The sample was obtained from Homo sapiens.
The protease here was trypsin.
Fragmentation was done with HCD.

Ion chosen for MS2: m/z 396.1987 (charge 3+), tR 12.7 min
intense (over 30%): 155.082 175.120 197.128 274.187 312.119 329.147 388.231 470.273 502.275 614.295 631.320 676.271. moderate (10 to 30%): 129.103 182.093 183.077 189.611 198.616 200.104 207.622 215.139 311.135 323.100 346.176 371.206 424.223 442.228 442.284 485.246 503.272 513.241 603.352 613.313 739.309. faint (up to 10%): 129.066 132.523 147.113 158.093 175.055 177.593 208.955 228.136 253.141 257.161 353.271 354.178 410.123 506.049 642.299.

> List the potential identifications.
QAEINENNVR
Confidence: 99%

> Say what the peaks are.
158.093: y1-NH3 | 175.120: y1 | 182.093: b2-H2O | 183.077: b2-NH3 | 200.104: b2 | 228.136: int(IN) | 257.161: y2-NH3 | 274.187: y2 | 311.135: b3-H2O | 312.119: b3-NH3 | 329.147: b3 | 371.206: y3-NH3 | 388.231: y3 | 424.223: b4-H2O | 442.228: b4 | 485.246: y4-NH3 | 502.275: y4 | 613.313: y5-H2O | 614.295: y5-NH3 | 631.320: y5

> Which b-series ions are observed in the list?
b2, b3 and b4.

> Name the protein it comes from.
MAP3K12-binding inhibitory protein 1 (MBIP, Q9NS73), residues 171 to 180.

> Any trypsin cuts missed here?
No missed cleavages.